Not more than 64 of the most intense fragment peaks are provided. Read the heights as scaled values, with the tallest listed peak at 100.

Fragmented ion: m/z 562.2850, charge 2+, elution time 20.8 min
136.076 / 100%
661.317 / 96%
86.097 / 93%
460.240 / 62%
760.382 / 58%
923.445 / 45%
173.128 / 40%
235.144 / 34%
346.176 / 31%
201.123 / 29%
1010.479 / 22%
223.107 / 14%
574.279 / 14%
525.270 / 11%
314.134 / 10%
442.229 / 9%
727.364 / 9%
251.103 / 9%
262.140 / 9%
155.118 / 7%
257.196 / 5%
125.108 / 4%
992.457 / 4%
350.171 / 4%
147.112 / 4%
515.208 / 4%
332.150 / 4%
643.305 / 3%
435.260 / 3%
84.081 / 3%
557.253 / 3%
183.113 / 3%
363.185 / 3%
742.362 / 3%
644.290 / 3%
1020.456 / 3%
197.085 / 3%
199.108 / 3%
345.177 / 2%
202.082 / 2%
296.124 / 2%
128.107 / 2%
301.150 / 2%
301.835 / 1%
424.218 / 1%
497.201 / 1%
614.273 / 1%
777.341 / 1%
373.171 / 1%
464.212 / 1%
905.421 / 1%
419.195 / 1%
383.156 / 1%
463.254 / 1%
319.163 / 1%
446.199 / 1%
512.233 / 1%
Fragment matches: 147.112 [y1 +K], 262.140 [y2 +D], 363.185 [y3 +T], 460.240 [y4 +P], 574.279 [y5 +N], 661.317 [y6 +S], 760.382 [y7 +V], 923.445 [y8 +Y], 1010.479 [y9 +S], 201.123 [b2 +LS], 463.254 [b4 +YV], 345.177 [y3-H2O], 442.229 [y4-H2O], 557.253 [y5-NH3], 643.305 [y6-H2O], 644.290 [y6-NH3], 183.113 [b2-H2O], 346.176 [b3-H2O], 173.128 [a2], 435.260 [a4], 199.108 [int. PT], 202.082 [int. SN], 223.107 [int. SY-CO], 251.103 [int. SY], 296.124 [int. PTD-H2O], 301.150 [int. VSN], 314.134 [int. PTD], 350.171 [int. SYV], 464.212 [int. YVSN], 84.081 [immonium K-NH3], 86.097 [immonium L/I], 136.076 [immonium Y]
Assignment: LSYVSNPTDK (very strong)
PTMs: none | Molecular formula: C49H78N12O18 | Matched intensity: 86% | Backbone bonds with an ion: 9 of 9 | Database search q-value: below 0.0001 | Protein's organism: Sordaria macrospora

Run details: The biological source of the sample is Sordaria macrospora. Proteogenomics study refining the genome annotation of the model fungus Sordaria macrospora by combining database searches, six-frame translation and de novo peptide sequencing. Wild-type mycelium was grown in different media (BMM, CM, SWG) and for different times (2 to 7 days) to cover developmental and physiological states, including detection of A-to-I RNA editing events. Recorded for this sample: strain: R19027 (wild type); genotype: wild type; genome: PRJNA391581; material: mycelium; time: 7 days; medium: BMM liquid medium; method: trypsin digestion, pH 8. Cleaved with trypsin.